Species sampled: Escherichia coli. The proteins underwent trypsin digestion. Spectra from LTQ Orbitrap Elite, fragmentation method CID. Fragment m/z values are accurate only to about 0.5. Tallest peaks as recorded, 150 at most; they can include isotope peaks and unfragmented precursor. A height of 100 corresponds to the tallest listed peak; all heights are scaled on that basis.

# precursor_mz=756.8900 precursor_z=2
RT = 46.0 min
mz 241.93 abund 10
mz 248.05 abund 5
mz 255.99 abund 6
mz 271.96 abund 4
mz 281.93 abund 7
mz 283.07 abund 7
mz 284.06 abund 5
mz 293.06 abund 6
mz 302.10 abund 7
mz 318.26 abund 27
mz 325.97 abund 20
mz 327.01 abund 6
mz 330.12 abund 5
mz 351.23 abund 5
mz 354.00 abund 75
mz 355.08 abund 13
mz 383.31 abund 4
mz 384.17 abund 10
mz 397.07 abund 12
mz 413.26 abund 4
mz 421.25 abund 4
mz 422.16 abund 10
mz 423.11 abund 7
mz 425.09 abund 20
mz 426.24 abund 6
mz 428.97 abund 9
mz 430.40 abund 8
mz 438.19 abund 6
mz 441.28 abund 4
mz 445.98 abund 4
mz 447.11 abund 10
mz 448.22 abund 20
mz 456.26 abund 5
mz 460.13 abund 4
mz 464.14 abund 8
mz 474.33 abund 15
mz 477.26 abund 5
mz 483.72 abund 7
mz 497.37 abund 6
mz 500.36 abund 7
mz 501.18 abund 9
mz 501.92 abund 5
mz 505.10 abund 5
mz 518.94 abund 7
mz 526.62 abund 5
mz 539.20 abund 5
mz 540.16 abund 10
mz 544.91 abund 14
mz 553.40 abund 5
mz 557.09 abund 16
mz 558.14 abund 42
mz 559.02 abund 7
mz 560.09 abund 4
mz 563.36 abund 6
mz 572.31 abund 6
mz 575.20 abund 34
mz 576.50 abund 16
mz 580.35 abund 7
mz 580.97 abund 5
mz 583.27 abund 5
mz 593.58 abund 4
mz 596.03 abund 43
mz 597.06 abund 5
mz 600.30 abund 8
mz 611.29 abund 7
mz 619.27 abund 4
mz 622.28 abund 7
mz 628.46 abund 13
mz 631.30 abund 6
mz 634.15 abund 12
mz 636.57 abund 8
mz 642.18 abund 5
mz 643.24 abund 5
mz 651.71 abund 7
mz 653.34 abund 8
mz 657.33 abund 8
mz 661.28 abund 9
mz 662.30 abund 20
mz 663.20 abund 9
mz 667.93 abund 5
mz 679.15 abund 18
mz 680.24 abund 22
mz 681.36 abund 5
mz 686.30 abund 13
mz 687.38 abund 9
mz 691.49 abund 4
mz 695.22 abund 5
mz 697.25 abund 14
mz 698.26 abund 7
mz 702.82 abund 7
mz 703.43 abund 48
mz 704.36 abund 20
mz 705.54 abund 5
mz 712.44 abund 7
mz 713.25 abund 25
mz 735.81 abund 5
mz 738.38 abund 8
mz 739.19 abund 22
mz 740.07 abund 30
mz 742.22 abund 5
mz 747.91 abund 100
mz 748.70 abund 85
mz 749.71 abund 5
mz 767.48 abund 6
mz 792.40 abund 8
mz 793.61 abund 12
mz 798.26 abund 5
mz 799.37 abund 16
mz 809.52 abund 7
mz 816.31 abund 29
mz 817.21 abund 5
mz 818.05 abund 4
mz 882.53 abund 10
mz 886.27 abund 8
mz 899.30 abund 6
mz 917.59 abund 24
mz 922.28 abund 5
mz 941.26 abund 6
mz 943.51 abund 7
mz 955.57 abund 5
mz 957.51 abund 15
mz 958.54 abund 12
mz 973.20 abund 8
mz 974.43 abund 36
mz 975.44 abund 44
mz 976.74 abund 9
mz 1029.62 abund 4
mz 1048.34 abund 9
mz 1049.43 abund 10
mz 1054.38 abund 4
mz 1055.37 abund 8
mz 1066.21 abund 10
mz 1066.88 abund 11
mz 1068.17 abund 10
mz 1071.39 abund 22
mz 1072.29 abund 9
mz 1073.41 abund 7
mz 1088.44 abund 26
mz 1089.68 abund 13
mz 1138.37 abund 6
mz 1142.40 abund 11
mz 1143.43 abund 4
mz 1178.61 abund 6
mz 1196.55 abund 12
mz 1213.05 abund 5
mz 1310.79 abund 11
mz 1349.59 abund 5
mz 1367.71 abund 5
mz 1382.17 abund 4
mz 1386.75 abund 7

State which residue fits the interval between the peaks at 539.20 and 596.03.
The two peaks differ by 56.83; this matches glycine (G), residue mass 57.02.

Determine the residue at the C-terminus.
The residue is lysine (K).

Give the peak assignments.
318.26: y_3 | 447.11: y_4 | 575.20: y_5 | 703.43: y_6 | 816.31: y_7 | 917.59: y_8 | 974.43: y_9 | 1088.44: y_10 | 544.91: y_10++ | 354.00: b_3 | 425.09: b_4 | 539.20: b_5 | 596.03: b_6 | 697.25: b_7 | 557.09: y_5-H2O | 558.14: y_5-NH3 | 686.30: y_6-NH3 | 798.26: y_7-H2O | 799.37: y_7-NH3 | 899.30: y_8-H2O | 957.51: y_9-NH3 | 1071.39: y_10-NH3 | 1142.40: y_11-NH3 | 679.15: b_7-H2O | 680.24: b_7-NH3 | 1048.34: b_10-H2O | 1049.43: b_10-NH3 | 1349.59: b_13-NH3 | 325.97: a_3 | 397.07: a_4 | 747.91: prec-H2O++ | 355.08: b_3 13C | 426.24: b_4 13C | 559.02: y_5-NH3 13C | 597.06: b_6 13C | 681.36: b_7-NH3 13C | 698.26: b_7 13C | 704.36: y_6 13C | 817.21: y_7 13C | 958.54: y_9-NH3 13C | 1072.29: y_10-NH3 13C | 1143.43: y_11-NH3 13C

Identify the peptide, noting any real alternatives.
[Gln->pyro-Glu]-QELANGTLKQENGK
Confidence in the match: very strong, 99%

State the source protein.
Multidrug efflux pump subunit AcrA (acrA, P0AE07), residues 228 to 241.

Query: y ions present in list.
y3, y4, y5, y6, y7, y8, y9 and y10.